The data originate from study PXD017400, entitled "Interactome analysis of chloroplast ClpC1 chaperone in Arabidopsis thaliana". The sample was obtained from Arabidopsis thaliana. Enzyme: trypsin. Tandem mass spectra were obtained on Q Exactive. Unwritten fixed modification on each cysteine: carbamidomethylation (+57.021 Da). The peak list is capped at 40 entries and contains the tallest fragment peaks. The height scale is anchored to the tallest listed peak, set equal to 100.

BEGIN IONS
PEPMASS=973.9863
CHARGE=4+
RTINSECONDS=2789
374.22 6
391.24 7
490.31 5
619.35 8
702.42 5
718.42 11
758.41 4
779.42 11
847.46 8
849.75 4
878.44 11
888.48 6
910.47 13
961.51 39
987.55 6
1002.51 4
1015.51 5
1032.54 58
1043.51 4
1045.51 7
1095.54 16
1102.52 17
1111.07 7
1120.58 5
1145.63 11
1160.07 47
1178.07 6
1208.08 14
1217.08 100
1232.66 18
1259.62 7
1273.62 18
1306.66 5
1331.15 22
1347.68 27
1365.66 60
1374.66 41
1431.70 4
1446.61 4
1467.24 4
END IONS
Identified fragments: {"y3": 391.24, "y4": 490.31, "y5": 619.35, "y6": 718.42, "y7": 847.46, "y8": 961.51, "y9": 1032.54, "y10": 1145.63, "y11": 1232.66, "y12": 1347.68, "y27³⁺": 1045.51, "b6": 702.42, "b8": 888.48, "b9": 987.55, "b11": 1306.66, "b15²⁺": 910.47, "b17²⁺": 1002.51, "b19²⁺": 1095.54, "b20²⁺": 1160.07, "b21²⁺": 1217.08, "b22²⁺": 1273.62, "b23²⁺": 1331.15, "b24²⁺": 1374.66, "y3-NH3": 374.22, "y9-NH3": 1015.51, "b21-H2O²⁺": 1208.08, "b24-H2O²⁺": 1365.66}
Sequence: TKPYLVGEVTW[Dioxidation]LEDRPSGEENLDSLANEVEVLMK (0.80)